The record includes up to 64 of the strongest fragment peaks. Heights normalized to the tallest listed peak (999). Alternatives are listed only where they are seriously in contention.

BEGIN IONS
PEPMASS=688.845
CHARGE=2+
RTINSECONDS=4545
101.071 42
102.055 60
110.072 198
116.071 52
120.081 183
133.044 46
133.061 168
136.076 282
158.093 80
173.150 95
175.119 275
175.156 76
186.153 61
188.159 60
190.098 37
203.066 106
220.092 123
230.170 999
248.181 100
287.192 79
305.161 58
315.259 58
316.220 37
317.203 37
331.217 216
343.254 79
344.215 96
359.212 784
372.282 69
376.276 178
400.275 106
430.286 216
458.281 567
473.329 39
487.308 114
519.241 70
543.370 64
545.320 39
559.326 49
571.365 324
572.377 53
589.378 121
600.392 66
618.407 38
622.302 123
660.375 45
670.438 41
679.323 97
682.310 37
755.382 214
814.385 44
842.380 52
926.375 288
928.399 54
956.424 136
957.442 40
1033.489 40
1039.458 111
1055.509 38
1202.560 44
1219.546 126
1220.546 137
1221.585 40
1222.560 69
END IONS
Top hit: [+229.1629]-NYDGYNVFR - firm
Chemical formula: C60[13C]4H90N15[15N]O18
Calculated monoisotopic mass: 1375.6724 Da
Bond coverage: 7 of 8
Peptide ends: one end was not made by the enzyme
Order taken from the database: Y2-D3
Peak annotations:
cleaved tag	230.17
immonium Y	136.08
y1	175.12
y6	755.38
immonium F	120.08
b6	956.42
b3	622.30
b4	679.32
b1	344.22
y1-NH3	158.09
y2-NH3	305.16
b5	842.38
b8	1202.56
y8	1033.49
b7	1055.51
a1	316.22

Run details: The biological source of the sample is Equus caballus. Conditions of this sample: material: saliva; mixed conditions: acute abdominal disease and healthy horses with pooled internal standard. Digestion: trypsin. MS/MS acquired on Q Exactive Plus.